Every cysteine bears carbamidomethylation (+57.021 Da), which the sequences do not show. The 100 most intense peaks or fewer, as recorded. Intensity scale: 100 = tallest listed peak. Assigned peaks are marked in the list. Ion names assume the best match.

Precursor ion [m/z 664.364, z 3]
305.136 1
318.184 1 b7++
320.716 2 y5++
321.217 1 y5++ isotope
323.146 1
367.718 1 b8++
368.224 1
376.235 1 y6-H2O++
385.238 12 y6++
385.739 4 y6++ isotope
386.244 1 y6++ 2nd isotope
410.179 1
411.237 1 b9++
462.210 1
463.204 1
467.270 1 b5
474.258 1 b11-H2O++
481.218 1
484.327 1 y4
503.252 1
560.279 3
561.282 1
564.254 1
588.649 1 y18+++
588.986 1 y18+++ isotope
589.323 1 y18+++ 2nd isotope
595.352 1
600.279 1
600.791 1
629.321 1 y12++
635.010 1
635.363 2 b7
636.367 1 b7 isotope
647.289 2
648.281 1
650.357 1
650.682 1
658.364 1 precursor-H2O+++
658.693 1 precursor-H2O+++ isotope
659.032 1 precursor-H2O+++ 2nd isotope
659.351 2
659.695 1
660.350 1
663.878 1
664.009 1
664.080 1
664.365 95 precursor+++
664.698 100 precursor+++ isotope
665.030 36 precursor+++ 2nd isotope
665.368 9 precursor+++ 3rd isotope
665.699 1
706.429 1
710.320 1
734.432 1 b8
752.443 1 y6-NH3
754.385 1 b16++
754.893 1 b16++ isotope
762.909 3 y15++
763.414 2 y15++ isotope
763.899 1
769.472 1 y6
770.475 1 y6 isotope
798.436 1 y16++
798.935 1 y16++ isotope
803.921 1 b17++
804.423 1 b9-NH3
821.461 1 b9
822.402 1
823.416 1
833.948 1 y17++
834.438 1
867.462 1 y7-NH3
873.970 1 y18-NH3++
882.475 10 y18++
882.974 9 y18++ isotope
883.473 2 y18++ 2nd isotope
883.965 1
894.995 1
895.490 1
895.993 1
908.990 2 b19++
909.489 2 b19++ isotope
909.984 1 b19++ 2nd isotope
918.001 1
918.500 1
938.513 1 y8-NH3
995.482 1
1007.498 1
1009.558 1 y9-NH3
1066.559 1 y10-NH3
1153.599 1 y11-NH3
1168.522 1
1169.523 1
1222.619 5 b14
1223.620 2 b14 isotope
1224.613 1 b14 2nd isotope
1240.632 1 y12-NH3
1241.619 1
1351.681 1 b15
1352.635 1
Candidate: ARPAAPAVSSGAADERVPLR
Reliability: secure
Modifications: none
Elemental formula: C84H143N29O27
Calculated mass: 1990.0708 Da
Share of listed intensity explained: 93%
Residues whose order the peaks leave open: A1-R2, P6-A7, S10-D14, P18-L19

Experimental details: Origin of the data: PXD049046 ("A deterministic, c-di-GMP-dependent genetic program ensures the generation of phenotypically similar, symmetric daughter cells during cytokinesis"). Biological source: Myxococcus xanthus. Conditions of this sample: material: cells; treatment: biotin 100 µM and cephalexin 35 µg/ml; time: 4 h; medium: 1% CTT liquid medium; extract: streptavidin enrichment of biotinylated proteins, on-bead tryptic digest. Digestion of the proteins employed trypsin. Which instrument and fragmentation? Orbitrap Exploris 480 and HCD.